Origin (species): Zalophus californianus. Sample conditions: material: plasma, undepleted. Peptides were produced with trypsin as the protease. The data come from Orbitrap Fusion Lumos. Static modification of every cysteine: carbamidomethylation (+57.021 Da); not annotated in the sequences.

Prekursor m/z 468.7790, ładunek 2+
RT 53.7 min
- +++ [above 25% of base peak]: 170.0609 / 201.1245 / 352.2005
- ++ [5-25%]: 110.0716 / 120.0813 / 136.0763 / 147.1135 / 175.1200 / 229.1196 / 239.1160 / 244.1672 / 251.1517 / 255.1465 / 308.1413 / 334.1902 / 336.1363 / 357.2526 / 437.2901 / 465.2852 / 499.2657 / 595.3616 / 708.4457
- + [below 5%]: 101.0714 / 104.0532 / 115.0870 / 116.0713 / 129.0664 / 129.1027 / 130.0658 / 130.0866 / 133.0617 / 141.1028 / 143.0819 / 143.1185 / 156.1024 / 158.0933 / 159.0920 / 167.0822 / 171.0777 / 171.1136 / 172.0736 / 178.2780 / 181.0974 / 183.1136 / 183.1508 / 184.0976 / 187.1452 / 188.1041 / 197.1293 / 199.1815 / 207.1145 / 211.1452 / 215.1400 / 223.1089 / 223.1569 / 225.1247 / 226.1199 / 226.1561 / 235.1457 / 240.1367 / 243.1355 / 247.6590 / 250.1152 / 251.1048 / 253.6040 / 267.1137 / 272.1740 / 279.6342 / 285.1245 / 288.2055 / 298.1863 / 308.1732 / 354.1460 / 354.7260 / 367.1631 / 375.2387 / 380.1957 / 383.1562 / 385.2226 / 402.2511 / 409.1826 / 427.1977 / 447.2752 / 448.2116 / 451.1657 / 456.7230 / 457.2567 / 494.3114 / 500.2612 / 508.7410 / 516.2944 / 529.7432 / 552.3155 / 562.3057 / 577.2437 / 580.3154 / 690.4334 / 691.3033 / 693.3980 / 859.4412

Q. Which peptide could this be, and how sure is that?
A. DILTHLPK
ID confidence: very high

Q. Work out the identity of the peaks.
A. y1 147.11 | y2 244.17 | y3 357.25 | y4 494.31 | y4 2+ 247.66 | y5 595.36 | y5 2+ 298.19 | y6 708.45 | y6 2+ 354.73 | b2 229.12 | b5 580.32 | b6 693.40 | y1-H2O 129.10 | y1-NH3 130.09 | y2-H2O 226.16 | y6-H2O 690.43 | b5-H2O 562.31 | a2 201.12 | a5 552.32 | internal-LTH-H2O 334.19 | internal-LTH 352.20 | internal-ILTH 465.29 | immonium H 110.07

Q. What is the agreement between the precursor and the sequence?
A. Calculated m/z: 468.7793; error: -0.6 ppm.

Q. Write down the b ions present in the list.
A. b2, b5 and b6.

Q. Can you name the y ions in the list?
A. y1, y2, y3, y4, y5 and y6.

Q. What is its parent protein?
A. Complement C5 (C5, A0A6J2EZS2), residues 998 to 1005.